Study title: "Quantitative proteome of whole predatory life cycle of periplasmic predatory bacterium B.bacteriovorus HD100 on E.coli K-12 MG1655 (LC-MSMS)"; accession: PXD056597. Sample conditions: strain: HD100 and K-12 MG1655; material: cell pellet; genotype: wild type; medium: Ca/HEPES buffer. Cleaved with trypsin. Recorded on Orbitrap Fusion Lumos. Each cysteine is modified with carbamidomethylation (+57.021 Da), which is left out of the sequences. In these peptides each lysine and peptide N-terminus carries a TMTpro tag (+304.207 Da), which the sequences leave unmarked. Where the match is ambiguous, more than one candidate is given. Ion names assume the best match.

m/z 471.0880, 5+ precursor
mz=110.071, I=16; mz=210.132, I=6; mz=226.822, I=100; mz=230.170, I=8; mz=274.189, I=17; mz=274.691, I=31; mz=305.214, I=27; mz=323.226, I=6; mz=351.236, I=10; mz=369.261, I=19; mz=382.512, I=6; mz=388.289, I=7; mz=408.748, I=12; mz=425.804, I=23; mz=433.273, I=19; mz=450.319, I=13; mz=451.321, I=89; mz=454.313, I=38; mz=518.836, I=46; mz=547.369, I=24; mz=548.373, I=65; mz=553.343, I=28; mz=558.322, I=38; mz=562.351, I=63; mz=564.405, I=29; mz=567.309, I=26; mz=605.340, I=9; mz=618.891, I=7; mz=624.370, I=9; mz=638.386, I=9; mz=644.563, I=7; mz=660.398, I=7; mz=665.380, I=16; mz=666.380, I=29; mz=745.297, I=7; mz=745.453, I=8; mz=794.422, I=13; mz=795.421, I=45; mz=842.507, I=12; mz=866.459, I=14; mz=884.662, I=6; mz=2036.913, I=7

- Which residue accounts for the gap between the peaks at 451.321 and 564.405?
  The gap equals 113.084 and corresponds to leucine or isoleucine (L/I), which has a residue mass of 113.084.

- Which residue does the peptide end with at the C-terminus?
  The residue is lysine (K).

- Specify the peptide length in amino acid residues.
  Length: 13 residues.

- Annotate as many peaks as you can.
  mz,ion
451.321,y1
564.405,y2
351.236,y3^2
408.748,y4^2
558.322,y7^2
369.261,b1^2
425.804,b2^2
454.313,b3^2
518.836,b4^2
562.351,b5^2
618.891,b6^2
547.369,y2-NH3
274.189,y2-NH3^2
553.343,b5-H2O^2
110.071,Imm-H
305.214,cleaved tag

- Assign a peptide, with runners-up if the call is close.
  * KLGESIAIDDHIK (near certain, 99%)

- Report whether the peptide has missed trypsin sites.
  Cleavage did not occur after K1; the total is 1.

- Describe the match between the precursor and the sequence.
  Theoretical m/z 471.0881; mass error -0.2 ppm.

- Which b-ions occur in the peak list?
  b1, b2, b3, b4, b5 and b6.